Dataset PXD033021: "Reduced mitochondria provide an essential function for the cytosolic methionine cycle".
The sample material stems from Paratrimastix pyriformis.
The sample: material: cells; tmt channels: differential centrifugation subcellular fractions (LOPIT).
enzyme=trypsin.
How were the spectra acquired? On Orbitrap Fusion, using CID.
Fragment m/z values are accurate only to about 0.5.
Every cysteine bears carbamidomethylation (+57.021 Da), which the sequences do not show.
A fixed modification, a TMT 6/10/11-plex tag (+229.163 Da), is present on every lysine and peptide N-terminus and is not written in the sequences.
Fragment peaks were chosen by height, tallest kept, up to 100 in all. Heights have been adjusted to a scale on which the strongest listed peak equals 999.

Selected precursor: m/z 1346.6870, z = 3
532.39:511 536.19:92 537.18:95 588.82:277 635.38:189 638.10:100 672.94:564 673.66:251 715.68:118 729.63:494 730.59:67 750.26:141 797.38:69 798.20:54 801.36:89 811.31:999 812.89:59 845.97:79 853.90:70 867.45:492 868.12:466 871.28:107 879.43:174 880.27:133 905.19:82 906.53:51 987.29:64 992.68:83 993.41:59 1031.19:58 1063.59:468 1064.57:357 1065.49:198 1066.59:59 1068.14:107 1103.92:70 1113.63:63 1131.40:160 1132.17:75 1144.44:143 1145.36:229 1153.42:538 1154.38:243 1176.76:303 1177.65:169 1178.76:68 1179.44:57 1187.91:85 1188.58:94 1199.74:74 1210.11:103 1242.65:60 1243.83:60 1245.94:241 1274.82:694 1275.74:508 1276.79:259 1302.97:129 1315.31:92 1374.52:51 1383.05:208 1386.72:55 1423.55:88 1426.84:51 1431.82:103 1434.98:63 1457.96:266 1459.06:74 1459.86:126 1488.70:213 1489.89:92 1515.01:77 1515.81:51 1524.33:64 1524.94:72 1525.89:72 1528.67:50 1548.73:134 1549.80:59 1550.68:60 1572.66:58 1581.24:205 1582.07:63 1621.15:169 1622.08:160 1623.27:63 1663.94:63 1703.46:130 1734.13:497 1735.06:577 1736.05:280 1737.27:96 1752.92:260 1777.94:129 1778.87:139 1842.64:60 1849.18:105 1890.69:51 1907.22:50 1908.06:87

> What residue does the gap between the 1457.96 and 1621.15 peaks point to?
For a gap of 163.19, the match is tyrosine (Y), with residue mass 163.06.

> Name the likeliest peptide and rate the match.
DKVFDLPAIYIPTEAENDNCPNAIEDVCK
Est. probability: 99%

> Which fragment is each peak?
532.39 = b(5)++ or y(7)++; 588.82 = b(6)++; 635.38 = y(3); 672.94 = b(8)++; 729.63 = b(9)++; 811.31 = b(10)++; 867.45 = b(11)++; 879.43 = y(5); 992.68 = y(6); 1031.19 = b(14)++; 1063.59 = y(7); 1064.57 = y(7) isotope; 1131.40 = b(16)++; 1153.42 = y(18)++; 1176.76 = b(6); 1177.65 = y(8); 1178.76 = y(8) isotope; 1188.58 = b(17)++; 1245.94 = b(18)++; 1274.82 = y(9); 1275.74 = y(9) isotope; 1302.97 = b(19)++; 1383.05 = b(20)++ or y(22)++; 1457.96 = b(9); 1459.06 = b(9) isotope; 1488.70 = y(24)++ or b(22)++; 1515.01 = b(23)-H2O++; 1548.73 = y(11); 1549.80 = y(11) isotope; 1621.15 = b(10); 1622.08 = b(10) isotope; 1663.94 = y(12); 1734.13 = b(11); 1735.06 = b(11) isotope; 1777.94 = y(13); 1778.87 = y(13) isotope

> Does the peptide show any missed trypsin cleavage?
Missed cleavages: 1; C-terminal to K2.

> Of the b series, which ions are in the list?
b6, b8, b9, b10, b11, b14, b16, b17, b18 and b19.

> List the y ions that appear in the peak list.
y3, y5, y6, y7, y8, y9, y11, y12, y13 and y18.

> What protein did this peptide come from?
G domain-containing protein (PAPYR_382, A0ABQ8UYD6), residues 300 to 328.